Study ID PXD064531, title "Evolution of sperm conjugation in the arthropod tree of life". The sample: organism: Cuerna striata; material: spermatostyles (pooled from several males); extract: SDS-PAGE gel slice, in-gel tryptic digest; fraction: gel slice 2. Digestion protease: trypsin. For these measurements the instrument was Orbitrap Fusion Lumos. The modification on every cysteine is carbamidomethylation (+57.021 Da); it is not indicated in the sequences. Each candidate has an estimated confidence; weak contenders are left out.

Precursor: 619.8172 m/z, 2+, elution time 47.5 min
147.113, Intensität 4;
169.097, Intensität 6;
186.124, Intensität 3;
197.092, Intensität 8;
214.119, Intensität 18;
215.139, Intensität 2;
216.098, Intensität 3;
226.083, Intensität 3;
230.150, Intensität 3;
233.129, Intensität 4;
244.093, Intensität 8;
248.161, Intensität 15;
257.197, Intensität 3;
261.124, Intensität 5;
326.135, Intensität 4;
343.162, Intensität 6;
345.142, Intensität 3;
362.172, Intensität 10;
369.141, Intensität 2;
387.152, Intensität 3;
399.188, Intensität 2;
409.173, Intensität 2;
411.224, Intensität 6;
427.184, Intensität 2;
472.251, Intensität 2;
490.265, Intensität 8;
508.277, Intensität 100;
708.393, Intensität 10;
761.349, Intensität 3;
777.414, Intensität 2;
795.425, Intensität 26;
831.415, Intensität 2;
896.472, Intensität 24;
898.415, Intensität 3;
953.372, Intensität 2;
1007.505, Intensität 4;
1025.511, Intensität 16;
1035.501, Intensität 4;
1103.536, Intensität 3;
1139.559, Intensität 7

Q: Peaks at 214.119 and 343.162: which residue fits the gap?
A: Observed difference: 129.043. Matching residue: glutamate (E). Residue mass: 129.043.

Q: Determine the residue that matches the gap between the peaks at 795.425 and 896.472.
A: The interval measures 101.047 and matches threonine (T), residue mass 101.048.

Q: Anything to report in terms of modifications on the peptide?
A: No modifications to list.

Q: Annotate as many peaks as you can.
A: 147.113 -> y1 | 248.161 -> y2 | 411.224 -> y3 | 508.277 -> y4 | 708.393 -> y6 | 795.425 -> y7 | 896.472 -> y8 | 1025.511 -> y9 | 1139.559 -> y10 | 214.119 -> b2 | 343.162 -> b3 | 230.150 -> y2-H2O | 490.265 -> y4-H2O | 777.414 -> y7-H2O | 1007.505 -> y9-H2O | 197.092 -> b2-NH3 | 326.135 -> b3-NH3 | 427.184 -> b4-NH3 | 186.124 -> a2 | 216.098 -> NE-CO internal | 226.083 -> NE-H2O internal | 233.129 -> PY-CO internal | 244.093 -> NE internal | 261.124 -> PY internal | 345.142 -> NET internal | 362.172 -> PYT internal

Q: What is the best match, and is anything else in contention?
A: VNETSSIPYTK (99%)

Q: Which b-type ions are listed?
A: b2 and b3.